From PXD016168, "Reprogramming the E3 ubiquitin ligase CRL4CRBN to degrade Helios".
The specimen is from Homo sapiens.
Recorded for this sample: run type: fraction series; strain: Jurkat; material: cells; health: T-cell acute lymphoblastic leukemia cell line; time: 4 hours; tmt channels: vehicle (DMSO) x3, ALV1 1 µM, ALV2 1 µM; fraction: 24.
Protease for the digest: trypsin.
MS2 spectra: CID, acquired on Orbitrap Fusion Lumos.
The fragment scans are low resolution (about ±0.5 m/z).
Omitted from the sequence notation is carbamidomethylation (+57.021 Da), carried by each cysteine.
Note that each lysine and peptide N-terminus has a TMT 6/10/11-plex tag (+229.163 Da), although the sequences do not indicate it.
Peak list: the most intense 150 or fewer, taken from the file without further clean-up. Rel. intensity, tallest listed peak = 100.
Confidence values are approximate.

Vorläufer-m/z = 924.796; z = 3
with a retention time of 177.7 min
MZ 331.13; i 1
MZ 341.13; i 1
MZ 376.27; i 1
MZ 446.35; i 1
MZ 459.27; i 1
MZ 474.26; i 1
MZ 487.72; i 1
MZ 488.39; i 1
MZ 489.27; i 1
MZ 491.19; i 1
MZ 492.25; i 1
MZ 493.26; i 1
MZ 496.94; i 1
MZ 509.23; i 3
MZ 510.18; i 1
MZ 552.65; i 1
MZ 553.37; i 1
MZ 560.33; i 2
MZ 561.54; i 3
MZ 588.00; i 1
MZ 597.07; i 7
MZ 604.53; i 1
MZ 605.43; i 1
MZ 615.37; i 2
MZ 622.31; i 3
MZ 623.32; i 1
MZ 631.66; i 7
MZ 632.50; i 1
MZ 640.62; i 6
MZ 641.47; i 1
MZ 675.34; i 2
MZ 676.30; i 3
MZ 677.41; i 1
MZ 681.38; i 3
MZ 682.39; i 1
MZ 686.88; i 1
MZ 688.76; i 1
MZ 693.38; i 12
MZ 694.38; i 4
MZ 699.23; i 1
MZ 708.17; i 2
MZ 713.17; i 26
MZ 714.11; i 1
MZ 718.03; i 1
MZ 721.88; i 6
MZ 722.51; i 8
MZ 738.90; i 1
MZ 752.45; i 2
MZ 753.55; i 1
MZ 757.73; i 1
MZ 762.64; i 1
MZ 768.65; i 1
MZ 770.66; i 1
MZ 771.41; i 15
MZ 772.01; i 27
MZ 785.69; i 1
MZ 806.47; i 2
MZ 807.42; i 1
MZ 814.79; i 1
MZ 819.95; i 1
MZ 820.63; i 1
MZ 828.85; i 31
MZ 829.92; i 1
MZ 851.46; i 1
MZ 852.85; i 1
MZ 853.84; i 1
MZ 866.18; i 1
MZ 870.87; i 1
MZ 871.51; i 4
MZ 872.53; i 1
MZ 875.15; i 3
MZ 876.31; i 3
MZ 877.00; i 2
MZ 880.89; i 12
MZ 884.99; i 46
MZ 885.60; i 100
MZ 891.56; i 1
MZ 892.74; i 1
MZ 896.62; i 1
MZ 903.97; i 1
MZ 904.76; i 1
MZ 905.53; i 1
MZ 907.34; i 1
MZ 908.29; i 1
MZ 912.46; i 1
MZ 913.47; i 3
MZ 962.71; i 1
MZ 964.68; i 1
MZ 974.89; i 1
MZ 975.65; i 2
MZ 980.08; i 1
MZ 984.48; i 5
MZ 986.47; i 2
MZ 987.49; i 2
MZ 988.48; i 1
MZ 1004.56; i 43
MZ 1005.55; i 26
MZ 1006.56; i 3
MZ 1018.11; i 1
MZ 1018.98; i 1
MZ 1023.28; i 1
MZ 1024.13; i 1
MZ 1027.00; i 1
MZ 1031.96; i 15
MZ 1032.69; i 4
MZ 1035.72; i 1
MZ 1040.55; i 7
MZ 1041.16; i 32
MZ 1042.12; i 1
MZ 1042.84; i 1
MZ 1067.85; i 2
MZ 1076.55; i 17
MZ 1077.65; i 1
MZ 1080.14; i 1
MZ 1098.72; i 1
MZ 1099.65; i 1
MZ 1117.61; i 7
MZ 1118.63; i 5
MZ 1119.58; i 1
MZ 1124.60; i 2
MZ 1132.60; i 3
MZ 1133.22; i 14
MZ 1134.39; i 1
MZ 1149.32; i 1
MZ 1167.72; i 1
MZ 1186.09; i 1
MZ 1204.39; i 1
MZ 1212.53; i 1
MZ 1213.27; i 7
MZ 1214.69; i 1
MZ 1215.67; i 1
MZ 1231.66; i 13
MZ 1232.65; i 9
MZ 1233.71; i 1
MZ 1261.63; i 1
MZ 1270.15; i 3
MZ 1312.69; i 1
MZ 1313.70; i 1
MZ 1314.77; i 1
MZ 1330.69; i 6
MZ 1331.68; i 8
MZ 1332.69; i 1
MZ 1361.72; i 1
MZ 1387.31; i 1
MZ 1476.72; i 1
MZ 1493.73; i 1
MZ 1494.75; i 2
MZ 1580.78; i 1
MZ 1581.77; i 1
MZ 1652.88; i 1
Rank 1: ADHQPLTEASYVNLPTIALCNTD - confident
Molecular formula: C117[13C]4H191N30[15N]O41S
Intensity explained: 51%
Bonds covered: 11 of 22
Order taken from the database: A1-Q4, P5-E8, P15-I17, C20-D23
Annotation:
- 509.23: y4
- 510.18: y4 M+1
- 561.54: b8^2+
- 597.07: b9^2+
- 622.31: y5
- 623.32: y5 M+1
- 640.62: b10^2+
- 675.34: y6-H2O
- 676.30: y6-NH3
- 677.41: y6-NH3 M+1
- 681.38: b4
- 682.39: b4 M+1
- 693.38: y6
- 694.38: y6 M+1
- 713.17: b11-H2O^2+
- 721.88: b11^2+
- 771.41: b12^2+
- 828.85: b13^2+
- 884.99: b14^2+
- 986.47: y9-H2O
- 987.49: y9-NH3
- 988.48: y9-NH3 M+1
- 1004.56: y9
- 1005.55: y9 M+1
- 1031.96: b17-H2O^2+ or b17-NH3^2+
- 1040.55: b17^2+
- 1076.55: b18^2+
- 1117.61: y10
- 1118.63: y10 M+1
- 1132.60: b19^2+
- 1231.66: y11
- 1232.65: y11 M+1
- 1330.69: y12